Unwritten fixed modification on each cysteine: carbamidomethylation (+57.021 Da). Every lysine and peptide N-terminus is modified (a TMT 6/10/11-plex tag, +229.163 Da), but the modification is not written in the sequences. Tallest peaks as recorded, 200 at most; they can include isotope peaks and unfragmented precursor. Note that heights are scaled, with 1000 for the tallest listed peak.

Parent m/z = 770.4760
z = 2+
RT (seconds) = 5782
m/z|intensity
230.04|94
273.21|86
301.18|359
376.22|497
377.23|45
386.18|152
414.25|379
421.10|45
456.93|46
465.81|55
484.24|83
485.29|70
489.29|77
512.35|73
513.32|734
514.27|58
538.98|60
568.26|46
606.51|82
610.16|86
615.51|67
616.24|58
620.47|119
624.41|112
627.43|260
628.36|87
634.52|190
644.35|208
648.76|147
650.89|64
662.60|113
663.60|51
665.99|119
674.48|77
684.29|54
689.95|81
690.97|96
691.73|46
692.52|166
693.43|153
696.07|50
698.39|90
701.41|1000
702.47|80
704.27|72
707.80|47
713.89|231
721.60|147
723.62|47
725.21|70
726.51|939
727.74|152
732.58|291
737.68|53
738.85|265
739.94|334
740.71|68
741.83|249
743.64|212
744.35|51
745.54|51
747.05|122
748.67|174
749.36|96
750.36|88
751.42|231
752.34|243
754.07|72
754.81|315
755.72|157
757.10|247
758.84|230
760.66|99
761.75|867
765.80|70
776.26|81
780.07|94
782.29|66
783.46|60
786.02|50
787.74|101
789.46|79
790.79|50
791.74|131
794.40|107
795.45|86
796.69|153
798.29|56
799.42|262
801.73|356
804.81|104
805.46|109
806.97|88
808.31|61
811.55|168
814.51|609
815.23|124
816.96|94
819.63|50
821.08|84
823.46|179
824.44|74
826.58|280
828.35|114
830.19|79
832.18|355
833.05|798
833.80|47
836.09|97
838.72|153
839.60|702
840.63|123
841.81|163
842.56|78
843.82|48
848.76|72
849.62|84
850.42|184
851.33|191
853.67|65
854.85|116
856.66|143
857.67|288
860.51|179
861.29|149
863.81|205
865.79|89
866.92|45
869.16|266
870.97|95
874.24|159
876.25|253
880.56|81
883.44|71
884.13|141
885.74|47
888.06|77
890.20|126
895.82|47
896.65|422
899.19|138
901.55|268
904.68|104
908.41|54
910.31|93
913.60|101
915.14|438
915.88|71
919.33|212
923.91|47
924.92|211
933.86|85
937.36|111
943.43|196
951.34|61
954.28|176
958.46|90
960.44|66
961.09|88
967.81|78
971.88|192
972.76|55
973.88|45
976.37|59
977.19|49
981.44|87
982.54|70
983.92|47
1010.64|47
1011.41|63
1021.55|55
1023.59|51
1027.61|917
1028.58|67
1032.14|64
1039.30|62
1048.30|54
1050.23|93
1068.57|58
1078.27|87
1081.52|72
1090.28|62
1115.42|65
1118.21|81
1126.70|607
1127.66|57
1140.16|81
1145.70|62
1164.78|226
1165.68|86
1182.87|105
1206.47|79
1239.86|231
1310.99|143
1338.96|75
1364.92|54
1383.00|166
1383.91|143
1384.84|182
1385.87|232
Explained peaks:
  376.22 y1
  513.32 y2
  644.35 y3
  701.41 y4
  814.51 y5
  913.60 y6
  1027.61 y7
  1126.70 y8
  1239.86 y9
  301.18 b1
  414.25 b2
  627.43 b4
  726.51 b5
  839.60 b6
  896.65 b7
  1164.78 b9
  273.21 a1
  761.75 parent-H2O++
  377.23 y1 13C
  628.36 b4 13C
  702.47 y4 13C
  840.63 b6 13C
  1028.58 y7 13C
  1127.66 y8 13C
  1165.68 b9 13C
Top hit: AIVNVIGMHK
Estimated confidence: 99%
Chemical formula: C64[13C]8H124N16[15N]2O16S
Error: +0.1 ppm
Matched intensity: 32%
Backbone bonds with an ion: 9 of 9
Source protein: Splicing factor 3B subunit 1 (SF3B1, O75533)
Location: 999-1008
Protein's organism: Homo sapiens

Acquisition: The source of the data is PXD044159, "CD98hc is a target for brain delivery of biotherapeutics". The analysed material came from Homo sapiens. Digestion enzyme: trypsin. Fragmentation by CID; spectra measured on Orbitrap Fusion. Low-resolution MS/MS; allow 0.5 m/z on fragment masses.